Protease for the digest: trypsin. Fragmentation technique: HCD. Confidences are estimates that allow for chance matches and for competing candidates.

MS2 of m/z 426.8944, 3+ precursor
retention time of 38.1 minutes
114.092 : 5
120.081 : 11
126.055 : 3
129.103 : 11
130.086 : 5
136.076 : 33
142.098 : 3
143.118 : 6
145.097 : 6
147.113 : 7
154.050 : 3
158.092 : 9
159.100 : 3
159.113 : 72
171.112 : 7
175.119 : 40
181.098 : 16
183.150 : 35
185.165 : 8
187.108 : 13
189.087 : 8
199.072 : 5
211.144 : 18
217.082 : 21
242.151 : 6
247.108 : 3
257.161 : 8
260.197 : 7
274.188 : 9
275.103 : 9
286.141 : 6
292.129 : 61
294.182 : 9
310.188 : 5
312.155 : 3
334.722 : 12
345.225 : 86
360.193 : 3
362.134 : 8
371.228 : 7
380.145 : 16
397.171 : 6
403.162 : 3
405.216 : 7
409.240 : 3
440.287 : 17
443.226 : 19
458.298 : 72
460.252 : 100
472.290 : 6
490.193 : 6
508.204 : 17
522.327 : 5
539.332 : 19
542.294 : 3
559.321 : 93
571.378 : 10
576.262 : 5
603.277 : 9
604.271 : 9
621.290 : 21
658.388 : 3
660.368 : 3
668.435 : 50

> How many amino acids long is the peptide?
Length: 11 residues.

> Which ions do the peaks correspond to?
y1 +R (175.119), y2 +V (274.188), y3 +A (345.225), y4 +N(deam) (460.252), y5 +V (559.321), y6 +V (658.388), b2 +SE (217.082), b3 +Y (380.145), b4 +Q (508.204), b5 +L (621.290), y1-17 (158.092), y2-17 (257.161), y4-17 (443.226), y5-17 (542.294), b2-18 (199.072), b3-18 (362.134), b4-18 (490.193), b5-18 (603.277), a2 (189.087), int. AV-28 (143.118), int. AV (171.112), int. QL (242.151), int. VN(deam)A (286.141), int. YQ (292.129), int. YQL (405.216), int. QLVV (440.287), imm. Y (136.076)

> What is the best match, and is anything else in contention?
SEYQLVVN(deam)AVR
ID confidence: 99%

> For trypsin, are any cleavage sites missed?
None.

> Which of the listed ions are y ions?
y1, y2, y3, y4, y5 and y6.

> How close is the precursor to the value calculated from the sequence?
The computed m/z is 426.8945; the error is therefore -0.2 ppm.

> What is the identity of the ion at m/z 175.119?
The peak at m/z 175.119 comes from y1, that is, the last residue (R), charge 1+.